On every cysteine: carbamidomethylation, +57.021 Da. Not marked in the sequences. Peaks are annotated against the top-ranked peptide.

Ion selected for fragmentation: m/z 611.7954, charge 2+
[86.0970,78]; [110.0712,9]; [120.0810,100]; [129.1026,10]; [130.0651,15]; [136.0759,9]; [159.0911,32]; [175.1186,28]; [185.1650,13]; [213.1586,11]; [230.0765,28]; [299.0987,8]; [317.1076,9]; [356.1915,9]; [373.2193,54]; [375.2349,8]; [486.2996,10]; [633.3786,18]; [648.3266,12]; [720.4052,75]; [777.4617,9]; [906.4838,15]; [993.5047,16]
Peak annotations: y1 +R (175.12) | y3 +PT (373.22) | y4 +I (486.30) | y5 +F (633.38) | y6 +S (720.41) | y7 +W (906.48) | y8 +S (993.50) | b2 +DN (230.08) | b3 +S (317.11) | y3-NH3 (356.19) | b3-H2O (299.10) | Imm-L/I (86.10) | Imm-F (120.08) | Imm-W (159.09)
Possible identities:
- DNSWSFIPTR	0.99
Cleavages seen: 7 of 9; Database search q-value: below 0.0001; Measured neutral mass: 1221.576 Da

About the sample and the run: The sample comes from Microbacterium sp. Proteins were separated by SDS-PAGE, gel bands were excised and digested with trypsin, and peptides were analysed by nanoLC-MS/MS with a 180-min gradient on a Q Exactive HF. Sample details: strain: HG3. Digest: trypsin. The instrument in this experiment was Q Exactive HF.